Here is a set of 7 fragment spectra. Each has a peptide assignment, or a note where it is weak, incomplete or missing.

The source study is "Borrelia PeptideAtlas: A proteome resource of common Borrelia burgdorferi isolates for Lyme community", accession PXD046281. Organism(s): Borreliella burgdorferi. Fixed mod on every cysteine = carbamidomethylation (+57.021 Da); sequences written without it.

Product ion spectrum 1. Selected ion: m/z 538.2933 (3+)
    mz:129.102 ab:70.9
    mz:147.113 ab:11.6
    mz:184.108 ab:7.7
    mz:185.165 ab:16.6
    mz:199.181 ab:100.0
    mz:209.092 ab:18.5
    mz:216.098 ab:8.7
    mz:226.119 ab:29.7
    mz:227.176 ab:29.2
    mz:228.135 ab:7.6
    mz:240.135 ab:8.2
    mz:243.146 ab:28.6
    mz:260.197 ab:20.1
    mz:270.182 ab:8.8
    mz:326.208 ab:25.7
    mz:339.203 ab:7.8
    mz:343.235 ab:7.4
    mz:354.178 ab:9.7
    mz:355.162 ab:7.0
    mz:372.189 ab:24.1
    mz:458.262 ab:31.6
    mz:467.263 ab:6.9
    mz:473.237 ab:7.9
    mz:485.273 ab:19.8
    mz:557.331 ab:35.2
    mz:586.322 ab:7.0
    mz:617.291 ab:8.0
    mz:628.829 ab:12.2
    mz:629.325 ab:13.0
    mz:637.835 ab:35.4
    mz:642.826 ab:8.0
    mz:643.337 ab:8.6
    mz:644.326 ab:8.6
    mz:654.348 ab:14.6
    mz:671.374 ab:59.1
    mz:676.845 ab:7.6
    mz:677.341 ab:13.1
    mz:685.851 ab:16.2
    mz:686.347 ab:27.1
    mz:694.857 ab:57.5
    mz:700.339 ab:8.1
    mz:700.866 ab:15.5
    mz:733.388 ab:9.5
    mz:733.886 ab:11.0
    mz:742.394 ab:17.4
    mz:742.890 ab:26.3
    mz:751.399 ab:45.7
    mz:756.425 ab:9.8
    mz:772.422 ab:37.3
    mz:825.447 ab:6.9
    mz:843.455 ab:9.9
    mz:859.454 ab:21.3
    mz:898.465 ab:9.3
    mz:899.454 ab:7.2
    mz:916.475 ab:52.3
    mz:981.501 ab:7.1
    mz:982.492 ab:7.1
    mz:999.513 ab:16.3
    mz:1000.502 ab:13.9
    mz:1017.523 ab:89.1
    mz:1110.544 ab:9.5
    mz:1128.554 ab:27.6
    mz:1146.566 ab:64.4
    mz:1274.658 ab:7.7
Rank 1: unassigned
Neutral mass: 1611.858 Da

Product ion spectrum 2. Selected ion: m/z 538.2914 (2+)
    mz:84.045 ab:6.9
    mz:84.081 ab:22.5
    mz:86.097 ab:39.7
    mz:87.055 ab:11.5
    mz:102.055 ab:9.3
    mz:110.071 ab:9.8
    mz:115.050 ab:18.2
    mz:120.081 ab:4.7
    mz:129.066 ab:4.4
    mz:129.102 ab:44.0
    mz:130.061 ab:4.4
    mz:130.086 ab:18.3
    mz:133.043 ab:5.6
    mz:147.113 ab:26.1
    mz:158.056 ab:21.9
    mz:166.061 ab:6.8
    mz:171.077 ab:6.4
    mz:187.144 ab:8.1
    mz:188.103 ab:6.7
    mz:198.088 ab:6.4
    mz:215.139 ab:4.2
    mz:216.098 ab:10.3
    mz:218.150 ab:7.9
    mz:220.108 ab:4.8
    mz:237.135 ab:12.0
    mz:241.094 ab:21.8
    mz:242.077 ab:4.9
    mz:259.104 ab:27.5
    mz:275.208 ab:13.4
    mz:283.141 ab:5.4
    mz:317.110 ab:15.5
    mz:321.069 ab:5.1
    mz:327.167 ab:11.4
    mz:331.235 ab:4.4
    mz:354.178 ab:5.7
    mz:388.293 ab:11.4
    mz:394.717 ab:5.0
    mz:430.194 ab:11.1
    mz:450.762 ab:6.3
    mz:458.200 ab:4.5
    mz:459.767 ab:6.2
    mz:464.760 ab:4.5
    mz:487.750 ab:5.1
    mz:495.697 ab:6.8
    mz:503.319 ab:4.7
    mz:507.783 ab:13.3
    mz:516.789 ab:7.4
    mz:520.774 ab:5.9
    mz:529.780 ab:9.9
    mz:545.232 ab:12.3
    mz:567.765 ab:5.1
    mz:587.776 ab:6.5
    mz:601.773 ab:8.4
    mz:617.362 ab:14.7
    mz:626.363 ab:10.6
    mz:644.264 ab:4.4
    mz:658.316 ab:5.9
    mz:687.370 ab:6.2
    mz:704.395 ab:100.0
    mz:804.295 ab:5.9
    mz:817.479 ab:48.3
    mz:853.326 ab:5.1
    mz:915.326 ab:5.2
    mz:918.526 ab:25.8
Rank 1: (+42.01)-N(+0.98)TLSNDLKK (weak, 60%) or (+42.01)-NTLSNDLKK via the M+1 peak (very weak, 30%)
Neutral mass: 1074.568 Da
Assignments, taking the likeliest candidate: Imm-K-NH3 = 84.081, Imm-L/I = 86.097, Imm-N = 87.055, y1-H2O = 129.102, y1-NH3 = 130.086, y1 = 147.113, int TL-CO = 187.144, int TL = 215.139, y2 = 275.208, int SND = 317.110, y3 = 388.293, int LSND = 430.194, y8-H2O++ = 450.762, y8++ = 459.767, y4 = 503.319, y5 = 617.362, y6-NH3 = 687.370, y6 = 704.395, y7 = 817.479, y8 = 918.526

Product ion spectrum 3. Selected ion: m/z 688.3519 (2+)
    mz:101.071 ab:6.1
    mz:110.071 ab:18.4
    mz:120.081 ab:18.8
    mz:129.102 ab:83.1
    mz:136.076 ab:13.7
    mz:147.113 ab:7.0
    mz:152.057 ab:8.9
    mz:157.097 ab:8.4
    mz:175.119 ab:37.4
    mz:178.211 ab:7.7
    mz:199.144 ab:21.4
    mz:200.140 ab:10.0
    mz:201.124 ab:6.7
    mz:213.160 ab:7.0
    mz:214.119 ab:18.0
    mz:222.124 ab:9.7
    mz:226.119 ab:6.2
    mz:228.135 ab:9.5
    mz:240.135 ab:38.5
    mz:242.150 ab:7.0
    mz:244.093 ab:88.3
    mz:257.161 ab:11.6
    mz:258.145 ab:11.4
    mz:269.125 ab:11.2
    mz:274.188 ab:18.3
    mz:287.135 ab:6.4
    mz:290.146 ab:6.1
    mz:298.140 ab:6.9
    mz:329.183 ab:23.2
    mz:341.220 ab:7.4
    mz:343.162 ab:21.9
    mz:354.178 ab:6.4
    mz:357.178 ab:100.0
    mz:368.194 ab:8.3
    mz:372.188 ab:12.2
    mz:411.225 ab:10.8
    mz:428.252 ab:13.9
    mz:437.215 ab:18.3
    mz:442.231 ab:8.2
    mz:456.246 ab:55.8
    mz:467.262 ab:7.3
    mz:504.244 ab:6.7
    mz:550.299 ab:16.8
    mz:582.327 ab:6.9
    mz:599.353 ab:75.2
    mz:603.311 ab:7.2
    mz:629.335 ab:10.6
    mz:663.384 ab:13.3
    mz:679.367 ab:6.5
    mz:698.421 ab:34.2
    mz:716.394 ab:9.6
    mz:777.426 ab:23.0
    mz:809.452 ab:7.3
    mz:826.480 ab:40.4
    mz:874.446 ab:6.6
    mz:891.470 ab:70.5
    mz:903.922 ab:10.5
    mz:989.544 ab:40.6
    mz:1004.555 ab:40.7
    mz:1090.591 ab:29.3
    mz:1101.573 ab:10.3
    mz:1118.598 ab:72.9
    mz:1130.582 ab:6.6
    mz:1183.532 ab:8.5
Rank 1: no peptide assigned
Neutral mass: 1374.689 Da

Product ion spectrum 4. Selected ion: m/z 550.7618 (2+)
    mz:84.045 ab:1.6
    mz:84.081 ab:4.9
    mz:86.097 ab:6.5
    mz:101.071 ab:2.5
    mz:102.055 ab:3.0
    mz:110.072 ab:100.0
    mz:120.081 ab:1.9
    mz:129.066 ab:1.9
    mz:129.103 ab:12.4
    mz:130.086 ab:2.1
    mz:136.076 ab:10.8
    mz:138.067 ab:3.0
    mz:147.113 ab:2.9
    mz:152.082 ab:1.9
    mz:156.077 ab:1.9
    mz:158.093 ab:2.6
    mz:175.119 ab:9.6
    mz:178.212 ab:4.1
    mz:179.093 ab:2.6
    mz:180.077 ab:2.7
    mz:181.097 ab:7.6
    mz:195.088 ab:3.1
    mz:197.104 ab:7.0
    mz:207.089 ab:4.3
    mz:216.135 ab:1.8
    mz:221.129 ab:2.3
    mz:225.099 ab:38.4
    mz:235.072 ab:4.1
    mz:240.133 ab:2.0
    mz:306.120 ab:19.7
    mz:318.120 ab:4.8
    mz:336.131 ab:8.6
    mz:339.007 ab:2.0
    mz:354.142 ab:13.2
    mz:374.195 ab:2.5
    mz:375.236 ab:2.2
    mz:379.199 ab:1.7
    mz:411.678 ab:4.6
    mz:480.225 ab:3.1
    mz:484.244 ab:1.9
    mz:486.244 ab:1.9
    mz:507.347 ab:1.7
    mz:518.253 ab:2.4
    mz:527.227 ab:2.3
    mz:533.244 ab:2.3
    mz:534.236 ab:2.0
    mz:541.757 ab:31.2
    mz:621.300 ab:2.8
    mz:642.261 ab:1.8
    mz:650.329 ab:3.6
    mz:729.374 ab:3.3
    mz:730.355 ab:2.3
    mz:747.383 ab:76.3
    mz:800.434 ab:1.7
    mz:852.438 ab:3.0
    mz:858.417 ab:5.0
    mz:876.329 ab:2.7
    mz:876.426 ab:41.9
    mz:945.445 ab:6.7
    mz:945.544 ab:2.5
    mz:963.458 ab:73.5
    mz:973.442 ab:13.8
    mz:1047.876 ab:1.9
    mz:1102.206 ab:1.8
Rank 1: no confident match
Neutral mass: 1099.509 Da

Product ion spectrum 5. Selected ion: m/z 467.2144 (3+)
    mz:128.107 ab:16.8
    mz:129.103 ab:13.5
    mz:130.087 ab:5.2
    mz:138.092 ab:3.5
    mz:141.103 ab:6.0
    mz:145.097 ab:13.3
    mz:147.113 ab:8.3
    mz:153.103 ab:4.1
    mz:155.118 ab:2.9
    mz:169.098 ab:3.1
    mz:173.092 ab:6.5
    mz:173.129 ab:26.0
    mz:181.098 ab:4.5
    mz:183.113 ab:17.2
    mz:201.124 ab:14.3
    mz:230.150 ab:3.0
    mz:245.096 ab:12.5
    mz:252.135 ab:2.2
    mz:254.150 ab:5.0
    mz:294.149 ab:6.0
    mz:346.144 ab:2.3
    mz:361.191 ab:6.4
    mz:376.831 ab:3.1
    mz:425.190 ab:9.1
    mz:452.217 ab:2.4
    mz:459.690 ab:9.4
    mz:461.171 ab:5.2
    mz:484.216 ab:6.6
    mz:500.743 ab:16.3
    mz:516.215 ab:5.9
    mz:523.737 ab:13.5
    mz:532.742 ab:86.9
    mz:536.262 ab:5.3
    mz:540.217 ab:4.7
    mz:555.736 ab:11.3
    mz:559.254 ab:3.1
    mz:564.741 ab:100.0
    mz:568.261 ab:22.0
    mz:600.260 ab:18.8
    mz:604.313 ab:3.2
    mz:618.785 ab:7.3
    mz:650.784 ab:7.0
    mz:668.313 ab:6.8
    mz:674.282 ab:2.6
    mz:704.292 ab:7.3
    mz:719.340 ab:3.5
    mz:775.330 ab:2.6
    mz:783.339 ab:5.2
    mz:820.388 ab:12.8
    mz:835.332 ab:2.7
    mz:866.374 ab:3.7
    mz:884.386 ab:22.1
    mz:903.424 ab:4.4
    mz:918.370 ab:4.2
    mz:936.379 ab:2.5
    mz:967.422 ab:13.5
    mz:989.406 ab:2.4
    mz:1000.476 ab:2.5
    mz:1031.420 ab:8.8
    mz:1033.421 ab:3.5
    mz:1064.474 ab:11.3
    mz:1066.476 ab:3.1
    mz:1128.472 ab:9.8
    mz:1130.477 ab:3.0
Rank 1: VTAPM(+15.99)TDKDMM(+15.99)K (strong, 90%) or VTAPM(+15.99)TDKDM(+15.99)MK (very weak, 5%)
Elemental formula: C56H98N14O21S3
Matched intensity: 82%
Neutral mass: 1398.621 Da
Assignments, taking the likeliest candidate: y1-H2O = 129.103, y1-NH3 = 130.087, int AP-CO = 141.103, int TA-CO = 145.097, y1 = 147.113, int AP = 169.098, int TA = 173.092, a2 = 173.129, b2-H2O = 183.113, b2 = 201.124, y2-CH4SO = 230.150, int PM(+15.99) = 245.096, b3-H2O = 254.150, y2 = 294.149, int PM(+15.99)T = 346.144, y3-CH4SO = 361.191, y9+++ = 376.831, y3 = 425.190, int PM(+15.99)TD = 461.171, y8-CH4SO++ = 484.216, y8++ = 516.215, y9-CH4SO++ = 532.742, y4 = 540.217, y9-H2O++ = 555.736, y9++ = 564.741, y10-CH4SO++ = 568.261, y10++ = 600.260, y5-CH4SO = 604.313, y11-CH4SO++ = 618.785, y11++ = 650.784, y5 = 668.313, int PM(+15.99)TDKD = 704.292, y6-CH4SO = 719.340, y6 = 783.339, y7-CH4SO = 820.388, y7-H2O = 866.374, y7 = 884.386, y8-CH4SO = 967.422, y8 = 1031.420, y9-CH4SO = 1064.474, y9 = 1128.472

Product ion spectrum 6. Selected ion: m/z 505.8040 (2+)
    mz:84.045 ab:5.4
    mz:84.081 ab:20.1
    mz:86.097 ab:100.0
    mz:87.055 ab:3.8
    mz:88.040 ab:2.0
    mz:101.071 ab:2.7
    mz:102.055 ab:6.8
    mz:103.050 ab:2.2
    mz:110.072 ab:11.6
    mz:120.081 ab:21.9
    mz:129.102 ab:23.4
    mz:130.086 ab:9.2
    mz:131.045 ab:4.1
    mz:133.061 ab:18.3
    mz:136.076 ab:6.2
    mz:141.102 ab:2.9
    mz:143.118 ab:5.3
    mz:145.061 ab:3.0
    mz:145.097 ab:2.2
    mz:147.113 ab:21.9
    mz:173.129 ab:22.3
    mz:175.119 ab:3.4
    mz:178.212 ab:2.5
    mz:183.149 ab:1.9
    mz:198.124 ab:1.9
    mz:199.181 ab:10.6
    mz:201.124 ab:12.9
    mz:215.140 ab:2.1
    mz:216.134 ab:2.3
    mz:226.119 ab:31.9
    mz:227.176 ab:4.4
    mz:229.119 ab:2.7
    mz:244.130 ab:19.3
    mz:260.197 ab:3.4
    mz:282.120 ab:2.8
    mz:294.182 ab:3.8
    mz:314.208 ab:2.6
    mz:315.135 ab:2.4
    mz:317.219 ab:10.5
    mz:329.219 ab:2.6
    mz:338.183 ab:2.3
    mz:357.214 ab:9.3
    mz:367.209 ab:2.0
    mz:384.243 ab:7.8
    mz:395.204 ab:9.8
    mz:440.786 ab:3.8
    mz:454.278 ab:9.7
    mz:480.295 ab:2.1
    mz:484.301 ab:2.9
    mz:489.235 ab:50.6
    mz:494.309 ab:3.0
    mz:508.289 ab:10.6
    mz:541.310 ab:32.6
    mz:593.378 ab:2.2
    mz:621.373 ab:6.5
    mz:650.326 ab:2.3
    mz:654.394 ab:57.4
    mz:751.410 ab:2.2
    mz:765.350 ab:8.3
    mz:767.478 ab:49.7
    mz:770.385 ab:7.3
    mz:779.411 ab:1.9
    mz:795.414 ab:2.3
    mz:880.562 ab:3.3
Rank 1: (+42.01)-SIIISHGIK via the M+1 peak (strong, 90%)
Elemental formula: C46H80N12O13
Matched intensity: 62%
Neutral mass: 1009.593 Da (M+1 peak)
Assignments: Imm-K-NH3 = 84.081, Imm-L/I = 86.097, a1 = 102.055, Imm-H = 110.072, y1-H2O = 129.102, y1-NH3 = 130.086, y1 = 147.113, int IS-CO = 173.129, int II-CO = 199.181, int IS = 201.124, a2 = 215.140, int II = 227.176, y2 = 260.197, int SHG = 282.120, int IIS = 314.208, y3 = 317.219, int ISH = 338.183, y7++ = 384.243, int ISHG = 395.204, y8++ = 440.786, y4 = 454.278, y5 = 541.310, y6 = 654.394, y7 = 767.478, y8 = 880.562

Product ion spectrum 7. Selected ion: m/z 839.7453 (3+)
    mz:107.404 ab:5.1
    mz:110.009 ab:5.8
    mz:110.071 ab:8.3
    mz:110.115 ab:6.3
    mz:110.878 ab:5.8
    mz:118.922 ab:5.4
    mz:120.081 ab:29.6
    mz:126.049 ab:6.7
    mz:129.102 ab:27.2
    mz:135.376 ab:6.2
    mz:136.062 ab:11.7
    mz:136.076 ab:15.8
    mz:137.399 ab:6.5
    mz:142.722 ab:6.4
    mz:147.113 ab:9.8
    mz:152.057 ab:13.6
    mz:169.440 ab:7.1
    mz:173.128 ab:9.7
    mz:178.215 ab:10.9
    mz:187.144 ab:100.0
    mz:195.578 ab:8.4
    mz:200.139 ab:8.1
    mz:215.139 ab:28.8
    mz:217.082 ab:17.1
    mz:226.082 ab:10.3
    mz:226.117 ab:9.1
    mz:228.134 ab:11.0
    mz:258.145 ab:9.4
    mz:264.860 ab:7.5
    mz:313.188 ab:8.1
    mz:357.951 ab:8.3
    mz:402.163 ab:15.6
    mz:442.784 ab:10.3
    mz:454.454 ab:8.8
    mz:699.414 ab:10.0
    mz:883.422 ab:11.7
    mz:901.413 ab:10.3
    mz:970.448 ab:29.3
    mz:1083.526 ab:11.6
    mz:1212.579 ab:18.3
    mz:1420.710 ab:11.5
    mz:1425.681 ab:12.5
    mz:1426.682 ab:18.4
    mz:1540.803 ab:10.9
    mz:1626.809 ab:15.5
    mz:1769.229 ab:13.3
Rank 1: unknown
Neutral mass: 2516.214 Da